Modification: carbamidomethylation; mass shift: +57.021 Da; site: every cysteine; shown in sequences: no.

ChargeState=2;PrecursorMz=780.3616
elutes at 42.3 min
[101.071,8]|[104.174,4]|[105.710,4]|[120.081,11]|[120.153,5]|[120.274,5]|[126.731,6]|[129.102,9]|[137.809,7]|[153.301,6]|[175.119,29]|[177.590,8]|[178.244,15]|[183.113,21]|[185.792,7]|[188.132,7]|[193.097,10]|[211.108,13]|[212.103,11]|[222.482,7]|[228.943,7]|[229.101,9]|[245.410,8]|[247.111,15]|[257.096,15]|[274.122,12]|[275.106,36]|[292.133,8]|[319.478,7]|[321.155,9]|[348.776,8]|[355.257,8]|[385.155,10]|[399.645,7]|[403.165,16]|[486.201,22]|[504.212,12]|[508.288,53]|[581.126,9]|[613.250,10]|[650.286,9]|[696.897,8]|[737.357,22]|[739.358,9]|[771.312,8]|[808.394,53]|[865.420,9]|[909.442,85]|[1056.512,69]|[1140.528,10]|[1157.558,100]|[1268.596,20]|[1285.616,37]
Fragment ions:
- y10, 1157.558
- y8, 909.442
- y9, 1056.512
- y4, 508.288
- y7, 808.394
- y11, 1285.616
- b2, 275.106
- y1, 175.119
- b4-H2O, 486.201
- y6, 737.357
- y11-NH3, 1268.596
- b3, 403.165
- a2, 247.111
- b2-H2O, 257.096
- b4, 504.212
- imm(F), 120.081
- b3-H2O, 385.155
- y10-NH3, 1140.528
- imm(Q), 101.071
Peptide matches:
* (ac)-MTQTFTANDFSVR [85%]
Calculated monoisotopic mass: 1558.7086 Da; Intensity explained: 68%; Measured neutral mass: 1558.709 Da; Order not shown by the fragments: M1-T2, N8-D9, F10-V12

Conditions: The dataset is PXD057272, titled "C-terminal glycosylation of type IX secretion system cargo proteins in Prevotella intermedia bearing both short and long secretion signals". Sample source (organism): Prevotella intermedia ATCC 25611 = DSM 20706. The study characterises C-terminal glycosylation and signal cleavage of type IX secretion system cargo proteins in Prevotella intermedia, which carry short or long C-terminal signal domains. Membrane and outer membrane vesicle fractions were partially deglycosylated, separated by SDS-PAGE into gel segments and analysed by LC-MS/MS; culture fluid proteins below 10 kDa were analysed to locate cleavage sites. Sample details: strain: ATCC 25611; medium: brain-heart infusion and tryptic soy broth with hemin, vitamin K and cysteine; time: 24 h growth. The digestion used trypsin. The experiment used Orbitrap Fusion Lumos as its mass spectrometer.